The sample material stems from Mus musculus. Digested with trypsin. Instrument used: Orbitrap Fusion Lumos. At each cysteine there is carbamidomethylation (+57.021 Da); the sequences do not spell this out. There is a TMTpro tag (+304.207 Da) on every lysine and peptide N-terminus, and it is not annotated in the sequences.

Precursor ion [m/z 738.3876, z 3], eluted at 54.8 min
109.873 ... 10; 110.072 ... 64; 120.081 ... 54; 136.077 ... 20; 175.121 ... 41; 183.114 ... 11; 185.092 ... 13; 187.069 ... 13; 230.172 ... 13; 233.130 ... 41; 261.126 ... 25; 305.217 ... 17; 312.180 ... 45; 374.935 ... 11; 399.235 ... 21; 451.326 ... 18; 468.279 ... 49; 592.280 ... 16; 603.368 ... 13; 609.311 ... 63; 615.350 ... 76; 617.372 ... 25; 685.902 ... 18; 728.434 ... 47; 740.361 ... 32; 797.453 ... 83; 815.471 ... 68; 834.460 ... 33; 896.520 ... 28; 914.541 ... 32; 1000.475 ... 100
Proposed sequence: YFLSVLADPYMPAEHR (very strong)
Modified residues: only the fixed ones | Share of listed intensity explained: 82% | Protein match: Regulatory-associated protein of mTOR (Rptor, Q8K4Q0) | Protein positions: 517-532 | Organism: Mus musculus | Precursor neutral mass: 2212.141 Da | Stretches of unproven order: L6-D8, P9-Y10, P12-E14
What each peak is: 175.12 [y1], 312.18 [y2], 609.31 [y5], 740.36 [y6], 1000.48 [y8], 468.28 [b1], 615.35 [b2], 728.43 [b3], 815.47 [b4], 914.54 [b5], 592.28 [y5-17], 797.45 [b4-18], 896.52 [b5-18], 233.13 [internal PY-28], 261.13 [internal PY], 110.07 [imm H], 120.08 [imm F], 136.08 [imm Y], 305.22 [cleaved tag]